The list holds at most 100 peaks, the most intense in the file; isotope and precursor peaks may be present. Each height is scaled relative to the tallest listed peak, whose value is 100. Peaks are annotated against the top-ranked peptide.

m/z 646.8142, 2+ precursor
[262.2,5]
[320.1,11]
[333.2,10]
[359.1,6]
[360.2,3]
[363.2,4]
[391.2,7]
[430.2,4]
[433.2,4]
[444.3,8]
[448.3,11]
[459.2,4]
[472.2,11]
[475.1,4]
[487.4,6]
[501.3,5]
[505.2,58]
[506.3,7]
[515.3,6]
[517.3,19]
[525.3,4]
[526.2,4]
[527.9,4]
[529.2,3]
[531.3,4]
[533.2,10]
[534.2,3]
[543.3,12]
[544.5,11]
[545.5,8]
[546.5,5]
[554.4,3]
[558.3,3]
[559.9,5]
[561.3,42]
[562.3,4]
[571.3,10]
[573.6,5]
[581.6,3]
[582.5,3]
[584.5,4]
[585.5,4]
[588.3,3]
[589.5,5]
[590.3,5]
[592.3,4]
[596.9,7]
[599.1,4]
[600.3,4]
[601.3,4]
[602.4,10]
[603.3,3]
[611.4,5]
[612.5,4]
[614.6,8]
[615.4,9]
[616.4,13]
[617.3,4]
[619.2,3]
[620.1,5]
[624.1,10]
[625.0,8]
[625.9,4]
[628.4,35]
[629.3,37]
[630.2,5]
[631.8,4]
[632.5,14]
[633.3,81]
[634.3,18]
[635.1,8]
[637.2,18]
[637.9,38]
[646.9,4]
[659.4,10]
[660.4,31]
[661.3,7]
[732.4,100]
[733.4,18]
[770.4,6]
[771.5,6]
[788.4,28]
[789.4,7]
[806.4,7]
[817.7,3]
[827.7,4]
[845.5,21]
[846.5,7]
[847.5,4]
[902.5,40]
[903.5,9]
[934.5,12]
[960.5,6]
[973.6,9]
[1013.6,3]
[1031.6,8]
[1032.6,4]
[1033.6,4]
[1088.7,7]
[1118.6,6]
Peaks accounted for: 262.2 (y2), 320.1 (b3), 333.2 (y3), 363.2 (a4), 391.2 (b4), 448.3 (y4 or b5), 505.2 (y5), 506.3 (y5 M+1), 543.3 (b6-18), 561.3 (b6), 562.3 (b6 M+1), 615.4 (y6-18), 616.4 (y6-17), 617.3 (y6-17 M+1), 633.3 (y6), 634.3 (y6 M+1), 637.9 (p-18(2+)), 660.4 (b7), 661.3 (b7 M+1), 732.4 (y7), 733.4 (y7 M+1), 770.4 (b8-18), 788.4 (b8), 789.4 (b8 M+1), 845.5 (y8), 846.5 (y8 M+1), 902.5 (y9), 903.5 (y9 M+1), 960.5 (b10), 973.6 (y10), 1031.6 (b11), 1032.6 (b11 M+1), 1118.6 (b12)
Peptide candidates:
  GFDAGLVQGDASR 99%
Mass error: -1.4 ppm
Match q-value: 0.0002
Precursor neutral mass: 1291.614 Da
Order not fixed by the main ion series: G1-D3, G9-D10

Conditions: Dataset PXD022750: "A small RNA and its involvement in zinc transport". The sample material stems from Haloferax volcanii. The sample: strain: H66; genotype: wild type; material: cells; extract: cytosolic fraction; medium: Hv-Ca medium with uracil; time: exponential phase (OD650 0.6-0.74). Peptides were produced with trypsin as the protease. The mass spectrometer used was LTQ Orbitrap Velos, with CID as the fragmentation method. MS2 resolution: low (0.5 m/z tolerance).